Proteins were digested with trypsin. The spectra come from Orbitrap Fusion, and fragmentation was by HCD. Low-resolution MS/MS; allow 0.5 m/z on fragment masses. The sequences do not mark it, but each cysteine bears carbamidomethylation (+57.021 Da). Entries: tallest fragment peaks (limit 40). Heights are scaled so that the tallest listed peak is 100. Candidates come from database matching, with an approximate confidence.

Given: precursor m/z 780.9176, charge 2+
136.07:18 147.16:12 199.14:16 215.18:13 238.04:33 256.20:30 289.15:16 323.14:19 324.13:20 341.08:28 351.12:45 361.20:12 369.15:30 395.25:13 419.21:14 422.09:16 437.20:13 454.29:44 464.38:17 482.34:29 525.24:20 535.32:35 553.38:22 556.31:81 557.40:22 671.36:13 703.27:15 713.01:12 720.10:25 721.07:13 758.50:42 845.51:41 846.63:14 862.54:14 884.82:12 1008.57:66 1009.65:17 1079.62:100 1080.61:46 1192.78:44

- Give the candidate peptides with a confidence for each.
  GPTLLAYSSDPVAAAK
Probability: 99%

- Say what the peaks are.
  - immonium Y, 136.07
- y1, 147.16
- b3, 256.20
- y3, 289.15
- b4, 369.15
- b5-H2O, 464.38
- b5, 482.34
- b6-H2O, 535.32
- b6, 553.38
- y6, 556.31
- y6 iso1, 557.40
- y7, 671.36
- y8, 758.50
- y9, 845.51
- y9 iso1, 846.63
- a9, 862.54
- y10, 1008.57
- y10 iso1, 1009.65
- y11, 1079.62
- y11 iso1, 1080.61
- y12, 1192.78

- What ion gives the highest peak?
  The annotation at m/z 1079.62 is y11, which stands for the last 11 residues (AYSSDPVAAAK), charge 1+.

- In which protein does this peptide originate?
  Large ribosomal subunit protein uL10 (rplJ, A9W8N6), residues 76 to 91.

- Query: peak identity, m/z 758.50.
  m/z 758.50 is identified as y8, representing the last 8 residues (SDPVAAAK), charge 1+.

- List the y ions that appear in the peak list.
  y1, y3, y6, y7, y8, y9, y10, y11 and y12.